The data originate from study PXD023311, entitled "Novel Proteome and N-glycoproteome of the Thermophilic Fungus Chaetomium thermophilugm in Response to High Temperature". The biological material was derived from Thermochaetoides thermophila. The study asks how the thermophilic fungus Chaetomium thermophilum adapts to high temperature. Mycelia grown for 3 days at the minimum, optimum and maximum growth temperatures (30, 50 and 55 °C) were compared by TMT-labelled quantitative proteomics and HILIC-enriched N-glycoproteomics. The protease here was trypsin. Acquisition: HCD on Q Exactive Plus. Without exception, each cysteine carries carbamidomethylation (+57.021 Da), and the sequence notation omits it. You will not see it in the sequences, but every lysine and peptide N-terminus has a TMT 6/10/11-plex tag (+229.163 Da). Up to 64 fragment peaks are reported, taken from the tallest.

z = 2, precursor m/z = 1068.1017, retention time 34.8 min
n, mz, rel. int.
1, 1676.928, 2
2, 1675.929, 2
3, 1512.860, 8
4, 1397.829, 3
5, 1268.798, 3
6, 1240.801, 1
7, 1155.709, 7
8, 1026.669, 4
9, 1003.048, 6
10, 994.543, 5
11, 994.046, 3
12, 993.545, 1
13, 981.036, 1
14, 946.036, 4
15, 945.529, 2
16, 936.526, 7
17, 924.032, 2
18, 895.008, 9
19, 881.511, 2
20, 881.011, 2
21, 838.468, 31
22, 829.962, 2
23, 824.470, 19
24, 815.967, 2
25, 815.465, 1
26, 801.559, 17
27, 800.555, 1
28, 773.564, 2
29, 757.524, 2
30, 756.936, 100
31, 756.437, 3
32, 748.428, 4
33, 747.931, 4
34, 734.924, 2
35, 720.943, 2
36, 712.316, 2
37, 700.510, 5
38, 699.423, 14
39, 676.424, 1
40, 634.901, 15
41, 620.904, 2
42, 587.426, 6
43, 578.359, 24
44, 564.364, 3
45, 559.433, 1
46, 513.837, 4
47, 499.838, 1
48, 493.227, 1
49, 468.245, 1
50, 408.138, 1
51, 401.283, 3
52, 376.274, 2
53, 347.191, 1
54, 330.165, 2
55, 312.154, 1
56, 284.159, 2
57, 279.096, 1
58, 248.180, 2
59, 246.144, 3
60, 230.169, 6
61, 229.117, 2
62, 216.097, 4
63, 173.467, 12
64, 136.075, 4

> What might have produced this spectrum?
KLTPQEIEDYLTNL
Reliability: 99%

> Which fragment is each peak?
136.075 (immonium Y), 216.097 (int(TN)), 229.117 (y2-17), 230.169 (tag ion), 246.144 (y2), 279.096 (int(DY)), 330.165 (y3-17), 347.191 (y3), 408.138 (int(EDY)), 468.245 (int(PQEI)), 493.227 (int(DYLT)), 559.433 (a1), 587.426 (b1), 634.901 (b7^2), 699.423 (b8^2), 700.510 (b2), 712.316 (int(PQEIED)), 747.931 (b9-18^2), 748.428 (b9-17^2), 756.936 (b9^2), 773.564 (a3), 801.559 (b3), 838.468 (b10^2), 895.008 (b11^2), 936.526 (b12-18^2), 945.529 (b12^2), 946.036 (b12^2 isotope), 993.545 (b13-18^2), 994.046 (b13-17^2), 994.543 (b13-17^2 isotope), 1026.669 (b5), 1155.709 (b6), 1240.801 (a7), 1268.798 (b7), 1397.829 (b8), 1512.860 (b9), 1675.929 (b10), 1676.928 (b10 isotope)

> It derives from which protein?
Proteasome subunit alpha type (CTHT_0013890, G0S1K1, Chaetomium thermophilum), residues 270 to 283.

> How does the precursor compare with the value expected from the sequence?
Using the theoretical m/z of 1068.1036, one obtains an error of -1.8 ppm.